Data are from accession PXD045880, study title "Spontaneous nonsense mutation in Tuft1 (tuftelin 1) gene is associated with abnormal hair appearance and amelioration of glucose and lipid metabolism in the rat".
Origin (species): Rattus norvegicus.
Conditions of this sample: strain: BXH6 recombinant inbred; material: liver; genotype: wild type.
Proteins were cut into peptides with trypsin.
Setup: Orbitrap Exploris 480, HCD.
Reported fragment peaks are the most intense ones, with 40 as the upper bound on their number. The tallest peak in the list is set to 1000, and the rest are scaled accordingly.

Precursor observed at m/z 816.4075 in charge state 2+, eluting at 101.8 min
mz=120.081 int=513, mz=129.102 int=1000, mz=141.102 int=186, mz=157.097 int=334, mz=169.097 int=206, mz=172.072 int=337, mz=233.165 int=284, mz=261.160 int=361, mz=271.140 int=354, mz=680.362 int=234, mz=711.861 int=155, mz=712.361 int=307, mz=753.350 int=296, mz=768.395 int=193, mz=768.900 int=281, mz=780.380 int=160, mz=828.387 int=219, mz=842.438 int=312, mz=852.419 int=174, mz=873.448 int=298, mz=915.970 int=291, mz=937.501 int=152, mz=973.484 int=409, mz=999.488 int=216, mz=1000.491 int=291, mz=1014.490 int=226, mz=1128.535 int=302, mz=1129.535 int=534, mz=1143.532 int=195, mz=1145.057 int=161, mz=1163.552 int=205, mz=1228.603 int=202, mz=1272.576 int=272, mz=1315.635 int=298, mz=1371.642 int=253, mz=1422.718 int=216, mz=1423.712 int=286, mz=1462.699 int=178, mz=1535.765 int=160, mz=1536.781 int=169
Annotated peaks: 828.387 -> y6, 1014.490 -> y8, 1143.532 -> y9, 1272.576 -> y10, 1371.642 -> y11, 261.160 -> b2, 233.165 -> a2, 120.081 -> immonium F
Match: IFVEESVYDEFVR (90%)
Mods: none
Calculated mass: 1630.7879 Da
Mass error: +7.7 ppm
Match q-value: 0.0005
From protein: Aldehyde dehydrogenase 1A1 (Aldh1a1, P51647)
Residues: 309-321
Observed mass: 1630.800 Da
Order not shown by the fragments: I1-F2, S6-V7, Y8-R13
Probable co-eluting peptide: APFSVEFVFESGSAR (2+, m/z 815.40): 169.097 -> b2, 753.350 -> y7, 852.419 -> y8, 999.488 -> y9, 1128.535 -> y10